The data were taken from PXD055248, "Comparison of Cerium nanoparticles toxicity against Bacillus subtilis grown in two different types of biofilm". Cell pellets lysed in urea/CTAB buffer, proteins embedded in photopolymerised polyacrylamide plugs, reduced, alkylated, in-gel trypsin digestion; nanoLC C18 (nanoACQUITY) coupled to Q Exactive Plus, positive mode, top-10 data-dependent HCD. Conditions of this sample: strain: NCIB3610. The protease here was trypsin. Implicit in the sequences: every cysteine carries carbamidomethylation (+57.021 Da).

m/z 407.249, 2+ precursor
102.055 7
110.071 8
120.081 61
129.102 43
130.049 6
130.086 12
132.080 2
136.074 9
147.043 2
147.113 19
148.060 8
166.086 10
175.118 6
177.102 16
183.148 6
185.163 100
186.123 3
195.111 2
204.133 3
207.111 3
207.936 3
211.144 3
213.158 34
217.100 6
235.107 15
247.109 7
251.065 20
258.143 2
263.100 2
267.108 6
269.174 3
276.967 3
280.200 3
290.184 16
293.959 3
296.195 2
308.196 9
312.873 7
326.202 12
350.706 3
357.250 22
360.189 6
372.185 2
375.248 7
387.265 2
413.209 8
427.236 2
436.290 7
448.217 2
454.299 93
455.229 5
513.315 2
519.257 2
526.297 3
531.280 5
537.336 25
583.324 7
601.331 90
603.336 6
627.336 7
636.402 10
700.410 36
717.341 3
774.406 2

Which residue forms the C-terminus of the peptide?
Residue: lysine (K).

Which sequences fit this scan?
LVM[+15.9949]PPIK, 0.99

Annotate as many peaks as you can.
147.113,y1 +K
357.250,y3 +PI
454.299,y4 +P
601.331,y5 +M[+15.9949]
700.410,y6 +V
350.706,y6++
213.158,b2 +LV
360.189,b3 +M[+15.9949]
129.102,y1-H2O
130.086,y1-NH3
436.290,y4-H2O
537.336,y5-CH4SO
636.402,y6-CH4SO
296.195,b3-CH4SO
185.163,a2
375.248,precursor-CH4SO++
183.148,internal PI-CO
195.111,internal PP
211.144,internal PI
247.109,internal VM[+15.9949]
308.196,internal PPI
455.229,internal M[+15.9949]PPI